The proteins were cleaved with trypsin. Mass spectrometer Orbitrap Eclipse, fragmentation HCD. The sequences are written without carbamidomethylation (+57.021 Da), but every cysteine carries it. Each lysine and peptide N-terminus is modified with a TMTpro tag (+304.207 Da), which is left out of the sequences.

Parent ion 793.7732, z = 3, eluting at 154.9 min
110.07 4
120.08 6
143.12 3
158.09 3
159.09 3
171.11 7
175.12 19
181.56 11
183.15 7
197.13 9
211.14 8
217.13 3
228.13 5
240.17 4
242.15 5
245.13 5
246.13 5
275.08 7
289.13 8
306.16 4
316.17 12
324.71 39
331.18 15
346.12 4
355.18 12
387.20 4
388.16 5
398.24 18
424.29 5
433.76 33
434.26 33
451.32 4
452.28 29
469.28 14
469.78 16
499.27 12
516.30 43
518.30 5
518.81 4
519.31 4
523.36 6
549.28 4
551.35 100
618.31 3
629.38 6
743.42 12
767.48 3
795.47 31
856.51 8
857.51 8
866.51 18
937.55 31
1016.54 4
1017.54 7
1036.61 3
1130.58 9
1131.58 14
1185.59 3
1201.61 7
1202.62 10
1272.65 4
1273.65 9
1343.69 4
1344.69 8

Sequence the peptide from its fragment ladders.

The precursor appears at m/z 793.7732 with charge 3+; its neutral mass is 2378.298 Da.

From a start of water plus a proton (19.018), the y ions read from the C-terminal end:
y1 175.12: +156.10 = R
y2 306.16: +131.04 = M
y4 516.30: +210.14 = possibly L/I + P
y5 629.38: +113.08 = L/I
y6 743.42: +114.04 = N
y7 856.51: +113.09 = L/I
y8 1016.54: +160.03 = C(+57.02)
y9 1130.58: +114.04 = N
y10 1201.61: +71.03 = A
y11 1272.65: +71.04 = A
y12 1343.69: +71.04 = A
MH+ exceeds the last y ion by 1035.62, corresponding to a gap that this step does not resolve

We read the b series from the N-terminus, starting from a proton (1.007):
b1 452.28: +451.27 = F with the terminal +304.21
b2 551.35: +99.07 = V
b4 795.47: +244.12 = possibly F + P, or L/I + M
b5 866.51: +71.04 = A
b6 937.55: +71.04 = A
b7 1036.61: +99.06 = V

So far the sequence reads FV(244.12 Da)AAVAAANCLNL(210.14 Da)MR, with masses in place of the unread parts. Read L as L or I.

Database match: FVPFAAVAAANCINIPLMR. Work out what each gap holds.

244.12: PF, 244.121 by calculation
210.14: PL, 210.137 by calculation
The whole peptide comes to 2378.293 Da, against 2378.298 measured.

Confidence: 0.99
Fragment annotation: 175.12 = y1; 306.16 = y2; 516.30 = y4; 629.38 = y5; 743.42 = y6; 856.51 = y7; 1016.54 = y8; 1130.58 = y9; 1201.61 = y10; 1272.65 = y11; 1343.69 = y12; 452.28 = b1; 551.35 = b2; 795.47 = b4; 866.51 = b5; 937.55 = b6; 1036.61 = b7; 158.09 = y1-NH3; 289.13 = y2-NH3; 499.27 = y4-NH3; 424.29 = a1; 523.36 = a2; 767.48 = a4; 143.12 = int AV-CO; 171.11 = int AV; 183.15 = int IP-CO; 197.13 = int VP; 211.14 = int IP; 217.13 = int PF-CO; 228.13 = int IN; 242.15 = int AAV; 245.13 = int PF; 275.08 = int NC; 316.17 = int PFA; 346.12 = int ANC; 387.20 = int PFAA; 388.16 = int NCI; 120.08 = imm. F; 857.51 = y7 isotope; 1202.62 = y10 isotope